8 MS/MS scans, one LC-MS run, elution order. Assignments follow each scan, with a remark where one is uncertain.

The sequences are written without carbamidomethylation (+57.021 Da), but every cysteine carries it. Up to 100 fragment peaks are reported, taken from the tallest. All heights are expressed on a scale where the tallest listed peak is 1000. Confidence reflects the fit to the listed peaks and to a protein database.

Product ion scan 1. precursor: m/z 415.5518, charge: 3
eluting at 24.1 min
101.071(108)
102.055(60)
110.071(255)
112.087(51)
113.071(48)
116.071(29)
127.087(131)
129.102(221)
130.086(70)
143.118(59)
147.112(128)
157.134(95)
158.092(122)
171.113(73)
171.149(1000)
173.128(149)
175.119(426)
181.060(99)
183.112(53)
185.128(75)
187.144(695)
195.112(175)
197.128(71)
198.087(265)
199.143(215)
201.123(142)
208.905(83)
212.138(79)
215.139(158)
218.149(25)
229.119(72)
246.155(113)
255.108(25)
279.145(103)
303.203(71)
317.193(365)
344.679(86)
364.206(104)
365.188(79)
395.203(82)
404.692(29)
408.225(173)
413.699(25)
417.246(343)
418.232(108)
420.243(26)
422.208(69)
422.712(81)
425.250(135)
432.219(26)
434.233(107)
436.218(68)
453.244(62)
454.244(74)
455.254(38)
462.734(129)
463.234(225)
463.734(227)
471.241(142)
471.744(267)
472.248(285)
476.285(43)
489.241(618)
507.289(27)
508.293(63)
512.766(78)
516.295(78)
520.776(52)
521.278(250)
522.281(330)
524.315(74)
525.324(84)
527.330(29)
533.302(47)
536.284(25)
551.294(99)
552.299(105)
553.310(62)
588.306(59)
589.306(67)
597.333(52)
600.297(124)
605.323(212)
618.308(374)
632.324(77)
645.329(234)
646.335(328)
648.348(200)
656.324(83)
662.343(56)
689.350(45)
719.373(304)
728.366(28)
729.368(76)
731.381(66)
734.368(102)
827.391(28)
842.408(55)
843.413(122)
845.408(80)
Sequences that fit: no peptide assigned

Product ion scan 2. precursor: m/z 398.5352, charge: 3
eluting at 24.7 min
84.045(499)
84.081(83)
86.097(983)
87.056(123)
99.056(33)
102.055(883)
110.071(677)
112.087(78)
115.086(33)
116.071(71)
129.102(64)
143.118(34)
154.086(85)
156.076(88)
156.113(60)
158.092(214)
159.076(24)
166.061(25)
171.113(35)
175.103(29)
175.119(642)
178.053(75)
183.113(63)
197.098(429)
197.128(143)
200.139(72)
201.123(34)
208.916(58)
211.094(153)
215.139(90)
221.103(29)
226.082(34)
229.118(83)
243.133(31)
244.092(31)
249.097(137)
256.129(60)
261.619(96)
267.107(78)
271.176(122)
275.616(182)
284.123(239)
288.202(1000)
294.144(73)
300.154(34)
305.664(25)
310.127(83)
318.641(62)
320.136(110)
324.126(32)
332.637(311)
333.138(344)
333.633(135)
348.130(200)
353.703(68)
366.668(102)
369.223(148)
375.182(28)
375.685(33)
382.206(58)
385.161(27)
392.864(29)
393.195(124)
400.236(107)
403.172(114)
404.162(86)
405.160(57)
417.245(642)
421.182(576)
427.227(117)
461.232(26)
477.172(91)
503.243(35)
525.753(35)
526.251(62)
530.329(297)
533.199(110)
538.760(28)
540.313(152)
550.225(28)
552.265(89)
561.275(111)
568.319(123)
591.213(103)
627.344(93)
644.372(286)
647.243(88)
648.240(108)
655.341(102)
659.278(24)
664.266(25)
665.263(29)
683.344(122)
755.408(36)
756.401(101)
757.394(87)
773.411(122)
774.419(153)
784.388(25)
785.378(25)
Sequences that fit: unassigned

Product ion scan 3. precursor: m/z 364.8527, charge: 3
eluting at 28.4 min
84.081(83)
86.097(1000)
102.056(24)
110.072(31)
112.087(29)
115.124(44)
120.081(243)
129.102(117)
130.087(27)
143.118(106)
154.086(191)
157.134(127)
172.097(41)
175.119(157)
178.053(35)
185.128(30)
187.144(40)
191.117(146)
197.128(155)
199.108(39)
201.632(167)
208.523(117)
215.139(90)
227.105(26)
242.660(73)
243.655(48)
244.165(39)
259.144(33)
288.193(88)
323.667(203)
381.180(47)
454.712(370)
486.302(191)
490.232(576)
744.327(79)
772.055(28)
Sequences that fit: none found

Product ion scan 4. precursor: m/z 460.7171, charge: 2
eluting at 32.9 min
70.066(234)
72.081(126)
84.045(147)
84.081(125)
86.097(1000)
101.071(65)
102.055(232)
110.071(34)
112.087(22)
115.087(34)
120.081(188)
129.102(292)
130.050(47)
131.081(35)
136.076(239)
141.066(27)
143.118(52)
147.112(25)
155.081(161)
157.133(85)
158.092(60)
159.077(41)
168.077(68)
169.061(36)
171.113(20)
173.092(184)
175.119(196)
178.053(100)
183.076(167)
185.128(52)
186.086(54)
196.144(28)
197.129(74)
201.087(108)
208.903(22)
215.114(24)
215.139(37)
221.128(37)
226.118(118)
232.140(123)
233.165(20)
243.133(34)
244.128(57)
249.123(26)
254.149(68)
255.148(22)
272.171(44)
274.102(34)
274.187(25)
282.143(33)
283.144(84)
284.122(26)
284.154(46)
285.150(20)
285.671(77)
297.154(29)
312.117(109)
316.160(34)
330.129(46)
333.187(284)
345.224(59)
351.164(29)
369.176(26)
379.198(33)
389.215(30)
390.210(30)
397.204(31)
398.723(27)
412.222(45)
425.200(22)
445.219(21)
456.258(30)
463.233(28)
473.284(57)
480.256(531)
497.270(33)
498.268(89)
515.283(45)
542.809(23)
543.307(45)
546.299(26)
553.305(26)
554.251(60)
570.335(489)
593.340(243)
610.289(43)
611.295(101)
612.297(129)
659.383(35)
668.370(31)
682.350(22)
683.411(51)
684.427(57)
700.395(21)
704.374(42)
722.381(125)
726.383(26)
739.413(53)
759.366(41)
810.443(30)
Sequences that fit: no confident match

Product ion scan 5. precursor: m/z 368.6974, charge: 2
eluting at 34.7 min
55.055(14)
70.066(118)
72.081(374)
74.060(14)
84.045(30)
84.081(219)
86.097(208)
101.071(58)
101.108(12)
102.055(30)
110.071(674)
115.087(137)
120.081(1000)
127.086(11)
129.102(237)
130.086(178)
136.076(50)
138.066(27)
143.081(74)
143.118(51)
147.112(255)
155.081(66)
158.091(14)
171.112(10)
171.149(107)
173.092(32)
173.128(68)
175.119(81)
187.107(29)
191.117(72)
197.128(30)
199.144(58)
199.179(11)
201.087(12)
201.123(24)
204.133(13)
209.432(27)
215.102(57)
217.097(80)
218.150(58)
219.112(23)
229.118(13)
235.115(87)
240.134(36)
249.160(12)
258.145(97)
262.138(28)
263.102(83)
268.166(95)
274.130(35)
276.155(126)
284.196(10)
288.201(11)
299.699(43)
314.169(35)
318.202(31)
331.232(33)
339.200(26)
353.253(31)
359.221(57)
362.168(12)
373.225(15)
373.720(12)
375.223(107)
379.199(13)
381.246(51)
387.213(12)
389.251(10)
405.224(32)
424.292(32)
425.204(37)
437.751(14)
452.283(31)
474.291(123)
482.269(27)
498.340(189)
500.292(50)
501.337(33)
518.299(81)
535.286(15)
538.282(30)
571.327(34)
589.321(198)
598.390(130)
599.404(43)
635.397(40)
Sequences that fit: none found

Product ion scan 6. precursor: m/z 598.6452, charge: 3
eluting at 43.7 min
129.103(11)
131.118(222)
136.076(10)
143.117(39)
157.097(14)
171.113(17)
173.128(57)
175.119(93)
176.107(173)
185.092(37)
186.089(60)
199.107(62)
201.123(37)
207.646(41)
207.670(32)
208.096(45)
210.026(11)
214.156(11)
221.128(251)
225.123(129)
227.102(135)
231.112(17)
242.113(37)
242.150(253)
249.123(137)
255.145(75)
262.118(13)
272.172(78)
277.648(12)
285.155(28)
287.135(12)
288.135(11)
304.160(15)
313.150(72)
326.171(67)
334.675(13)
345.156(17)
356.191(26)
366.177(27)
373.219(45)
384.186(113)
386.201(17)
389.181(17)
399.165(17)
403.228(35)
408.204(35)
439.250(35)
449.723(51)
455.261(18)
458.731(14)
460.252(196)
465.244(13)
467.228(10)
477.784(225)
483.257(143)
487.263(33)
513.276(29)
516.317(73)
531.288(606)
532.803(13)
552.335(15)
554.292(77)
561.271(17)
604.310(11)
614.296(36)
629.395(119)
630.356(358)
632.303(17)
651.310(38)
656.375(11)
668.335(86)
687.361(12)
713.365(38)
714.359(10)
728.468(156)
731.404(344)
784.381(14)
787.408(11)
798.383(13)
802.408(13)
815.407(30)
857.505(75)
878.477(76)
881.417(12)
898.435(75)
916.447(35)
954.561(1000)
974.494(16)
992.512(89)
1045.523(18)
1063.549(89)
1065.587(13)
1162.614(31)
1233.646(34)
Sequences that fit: {"FTPSGAAVANFTVASTPR": "85%"}
Peaks accounted for: 531.288 = y5; 630.356 = y6; 731.404 = y7; 221.128 = a2; 460.252 = y4; 483.257 = int PSGAAV; 249.123 = b2; 384.186 = int PSGAA; 175.119 = y1; 992.512 = y9; 1063.549 = y10; 272.172 = y2; 878.477 = y8; 255.145 = y2-NH3; 898.435 = b10-H2O; 313.150 = int PSGA; 199.107 = int TP; 186.089 = int AN; 173.128 = int TV-CO; 373.219 = y3; 143.117 = int AV-CO; 713.365 = b8-H2O; 185.092 = int PS; 201.123 = int TV; 242.113 = int PSG; 614.296 = b7-H2O; 916.447 = b10; 1162.614 = y11; 815.407 = y17-NH3^2; 513.276 = y5-H2O; 285.155 = int VAN; 356.191 = y3-NH3; 231.112 = b2-H2O; 632.303 = b7; 171.113 = int AV; 561.271 = b6; 157.097 = int PS-CO; 262.118 = int NF; 802.408 = b9; 287.135 = int SGAA; 604.310 = a7
Apparently also in the isolation window: LQPEVLLVER/2 at m/z 598.35, with 242.150 = b2; 304.160 = y2; 403.228 = y3; 516.317 = y4; 629.395 = y5; 728.468 = y6; 857.505 = y7; 954.561 = y8

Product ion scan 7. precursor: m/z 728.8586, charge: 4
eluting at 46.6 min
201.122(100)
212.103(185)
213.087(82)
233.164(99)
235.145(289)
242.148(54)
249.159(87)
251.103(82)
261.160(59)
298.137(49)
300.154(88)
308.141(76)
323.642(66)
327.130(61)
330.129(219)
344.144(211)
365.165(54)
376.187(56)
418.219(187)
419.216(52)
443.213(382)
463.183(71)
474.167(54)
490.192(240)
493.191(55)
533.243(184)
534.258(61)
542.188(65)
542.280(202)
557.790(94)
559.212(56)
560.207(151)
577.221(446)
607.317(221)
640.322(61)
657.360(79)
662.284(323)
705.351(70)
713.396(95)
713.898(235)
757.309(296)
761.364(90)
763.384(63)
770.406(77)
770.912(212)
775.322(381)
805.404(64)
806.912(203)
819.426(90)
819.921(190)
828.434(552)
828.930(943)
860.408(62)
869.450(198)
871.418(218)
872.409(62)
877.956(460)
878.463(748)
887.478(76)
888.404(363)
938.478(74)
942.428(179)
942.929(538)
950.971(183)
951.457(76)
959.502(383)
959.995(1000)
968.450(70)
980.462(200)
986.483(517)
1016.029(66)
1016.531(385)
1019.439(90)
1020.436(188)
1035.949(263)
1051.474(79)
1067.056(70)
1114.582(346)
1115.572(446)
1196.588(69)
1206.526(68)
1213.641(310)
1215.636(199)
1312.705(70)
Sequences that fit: unidentified

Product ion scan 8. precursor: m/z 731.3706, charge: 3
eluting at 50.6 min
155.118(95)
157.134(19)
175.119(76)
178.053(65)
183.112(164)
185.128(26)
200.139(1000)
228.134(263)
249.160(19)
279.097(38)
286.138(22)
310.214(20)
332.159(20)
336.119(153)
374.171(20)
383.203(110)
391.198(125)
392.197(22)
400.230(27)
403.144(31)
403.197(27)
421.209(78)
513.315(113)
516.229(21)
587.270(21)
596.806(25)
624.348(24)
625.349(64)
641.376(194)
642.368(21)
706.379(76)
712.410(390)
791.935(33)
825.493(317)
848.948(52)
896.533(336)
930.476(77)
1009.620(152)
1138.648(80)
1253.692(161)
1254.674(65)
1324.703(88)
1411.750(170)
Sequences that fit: unassigned

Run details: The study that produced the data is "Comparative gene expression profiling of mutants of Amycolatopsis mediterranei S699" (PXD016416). Derived from Amycolatopsis mediterranei S699. Experimental condition: material: cells. The proteins had been digested by trypsin. The mass spectrometer used for acquisition was Q Exactive.